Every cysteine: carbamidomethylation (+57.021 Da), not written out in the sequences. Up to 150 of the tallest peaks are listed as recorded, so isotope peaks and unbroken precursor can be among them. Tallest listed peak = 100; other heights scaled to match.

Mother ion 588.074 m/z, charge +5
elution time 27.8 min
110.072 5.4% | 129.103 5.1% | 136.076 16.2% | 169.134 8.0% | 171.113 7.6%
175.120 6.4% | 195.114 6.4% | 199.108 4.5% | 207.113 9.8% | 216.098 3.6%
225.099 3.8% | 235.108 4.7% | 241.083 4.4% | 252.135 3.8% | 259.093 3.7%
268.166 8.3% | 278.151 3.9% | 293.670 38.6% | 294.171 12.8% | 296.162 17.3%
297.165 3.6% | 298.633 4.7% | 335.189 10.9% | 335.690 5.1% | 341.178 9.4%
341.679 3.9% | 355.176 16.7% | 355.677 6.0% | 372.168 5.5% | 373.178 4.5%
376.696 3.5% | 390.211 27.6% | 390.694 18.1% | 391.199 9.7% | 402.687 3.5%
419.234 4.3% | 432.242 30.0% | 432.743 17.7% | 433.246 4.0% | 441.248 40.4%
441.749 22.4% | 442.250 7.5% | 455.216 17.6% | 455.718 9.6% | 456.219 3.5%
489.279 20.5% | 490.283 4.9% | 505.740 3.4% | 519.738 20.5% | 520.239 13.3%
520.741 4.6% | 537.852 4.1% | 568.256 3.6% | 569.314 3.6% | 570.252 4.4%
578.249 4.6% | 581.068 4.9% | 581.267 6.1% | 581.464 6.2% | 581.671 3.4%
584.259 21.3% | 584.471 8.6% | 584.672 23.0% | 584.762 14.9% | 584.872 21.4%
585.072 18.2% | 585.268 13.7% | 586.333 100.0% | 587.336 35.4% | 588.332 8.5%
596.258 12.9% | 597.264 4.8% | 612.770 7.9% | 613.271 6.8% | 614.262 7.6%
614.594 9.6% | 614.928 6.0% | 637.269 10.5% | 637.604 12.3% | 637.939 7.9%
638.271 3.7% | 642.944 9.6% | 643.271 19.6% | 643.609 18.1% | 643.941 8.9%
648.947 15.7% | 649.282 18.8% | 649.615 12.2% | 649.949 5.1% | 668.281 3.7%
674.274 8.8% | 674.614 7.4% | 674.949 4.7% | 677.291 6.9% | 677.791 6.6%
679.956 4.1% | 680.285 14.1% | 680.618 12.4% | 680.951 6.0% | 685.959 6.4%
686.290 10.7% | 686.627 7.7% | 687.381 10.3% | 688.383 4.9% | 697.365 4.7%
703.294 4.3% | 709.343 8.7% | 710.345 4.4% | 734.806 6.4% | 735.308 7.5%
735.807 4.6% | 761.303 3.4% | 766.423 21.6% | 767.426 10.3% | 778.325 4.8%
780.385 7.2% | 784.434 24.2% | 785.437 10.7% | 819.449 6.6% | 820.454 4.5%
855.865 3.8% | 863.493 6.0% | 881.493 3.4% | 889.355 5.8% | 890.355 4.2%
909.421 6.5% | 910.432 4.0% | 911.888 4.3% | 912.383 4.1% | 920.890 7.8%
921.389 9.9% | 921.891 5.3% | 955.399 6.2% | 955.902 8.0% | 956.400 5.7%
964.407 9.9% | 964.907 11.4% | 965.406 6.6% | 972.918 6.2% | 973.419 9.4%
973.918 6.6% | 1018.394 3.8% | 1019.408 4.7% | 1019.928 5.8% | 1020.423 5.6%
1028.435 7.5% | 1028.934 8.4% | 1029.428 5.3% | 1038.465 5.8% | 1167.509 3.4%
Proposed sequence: YAHSHLAEEEGEDKEDSQPPTPVSQR
How sure: very high
Theoretical neutral mass: 2935.3220 Da
Explained intensity: 77%
Cleavages seen: 20 of 25
Measured neutral mass: 2935.334 Da
Order not fixed by the main ion series: Y1-A2, S4-H5, K14-D16, S24-Q25
Interpreted peaks:
110.072 → imm. H
136.076 → imm. Y
171.113 → internal PT-28
175.120 → y1
195.114 → internal PP
199.108 → internal PT
207.113 → a2
216.098 → internal SQ
225.099 → internal HS
235.108 → b2
241.083 → internal EE-18
259.093 → internal EE
278.151 → internal PPT-18
293.670 → y5^2
294.171 → y5^2+i
296.162 → internal PPT
297.165 → internal PPT+i
298.633 → b5^2
335.189 → y6-18^2
335.690 → y6-18^2+i
355.176 → b6^2
355.677 → b6^2+i
372.168 → b3
390.211 → y3
390.694 → b7^2
391.199 → b7^2+i
432.242 → y8-18^2
432.743 → y8-18^2+i
433.246 → y8-18^2+2i
441.248 → y8^2
441.749 → y8^2+i
442.250 → y8^2+2i
455.216 → b8^2
455.718 → b8^2+i
456.219 → b8^2+2i
489.279 → y4
490.283 → y4+i
519.738 → b9^2
520.239 → b9^2+i
520.741 → b9^2+2i
578.249 → b5-18
584.259 → b10^2
584.471 → prec-18^5
584.672 → prec-17^5
584.762 → b10^2+i
584.872 → prec-17^5+i
585.072 → prec-17^5+2i
585.268 → prec-17^5+3i
586.333 → y5
587.336 → y5+i
596.258 → b5
597.264 → b5+i
612.770 → b11^2
613.271 → b11^2+i
614.262 → b16^3
614.594 → b16^3+i
614.928 → b16^3+2i
643.271 → b17^3
643.609 → b17^3+i
643.941 → b17^3+2i
668.281 → b12-18^2
677.291 → b12^2
677.791 → b12^2+i
685.959 → b18^3
686.290 → b18^3+i
686.627 → b18^3+2i
687.381 → y6
688.383 → y6+i
709.343 → b6
710.345 → b6+i
734.806 → b13^2
735.308 → b13^2+i
735.807 → b13^2+2i
766.423 → y7-18
767.426 → y7-18+i
780.385 → b7
784.434 → y7
785.437 → y7+i
881.493 → y8
909.421 → b8
910.432 → b8+i
911.888 → b16-18^2
912.383 → b16-18^2+i
920.890 → b16^2
921.389 → b16^2+i
921.891 → b16^2+2i
955.399 → b17-18^2
955.902 → b17-18^2+i
956.400 → b17-18^2+2i
964.407 → b17^2
964.907 → b17^2+i
965.406 → b17^2+2i
1019.928 → b18-17^2
1020.423 → b18-17^2+i
1028.435 → b18^2
1028.934 → b18^2+i
1029.428 → b18^2+2i
1038.465 → b9
1167.509 → b10

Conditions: Taxonomy: Homo sapiens. Tandem mass spectra were obtained by HCD.